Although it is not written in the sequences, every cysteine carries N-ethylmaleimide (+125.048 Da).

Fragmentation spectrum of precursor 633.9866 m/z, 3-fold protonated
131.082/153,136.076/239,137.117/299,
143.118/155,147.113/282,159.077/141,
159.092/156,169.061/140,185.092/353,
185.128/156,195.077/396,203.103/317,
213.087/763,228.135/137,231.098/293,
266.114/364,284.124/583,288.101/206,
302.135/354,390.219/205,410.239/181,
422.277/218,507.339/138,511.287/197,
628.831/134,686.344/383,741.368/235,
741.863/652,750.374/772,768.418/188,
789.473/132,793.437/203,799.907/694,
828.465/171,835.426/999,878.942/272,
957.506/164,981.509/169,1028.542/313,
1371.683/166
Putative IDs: {"(+42.01)-TSAVQDDIAEYKDFKK": "85%", "anything else": "15%"}
Mods: acetylation on the N-terminus
Monoisotopic mass: 1898.9262 Da
Precursor mass error: +6.2 ppm
Cleavages seen: 11 of 15
Precursor neutral mass: 1898.938 Da
Peaks accounted for: internal SA-28 at 131.08, immonium Y at 136.08, y1 at 147.11, internal SA at 159.08, internal IA at 185.13, a2 at 203.10, b2-18 at 213.09, internal VQ at 228.14, b2 at 231.10, b3-18 at 284.12, b3 at 302.14, y3 at 422.28, y10^2 at 628.83, y11^2 at 686.34, y12-18^2 at 741.37, y12-17^2 at 741.86, y12^2 at 750.37, y13^2 at 799.91, y6 at 828.47, y14^2 at 835.43, y15^2 at 878.94, y7 at 957.51, y8 at 1028.54, y11 at 1371.68

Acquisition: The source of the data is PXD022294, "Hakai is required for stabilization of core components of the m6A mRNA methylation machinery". Organism of origin: Drosophila melanogaster. Digestion: trypsin. Instrument used: Q Exactive Plus. Fragmentation used: HCD.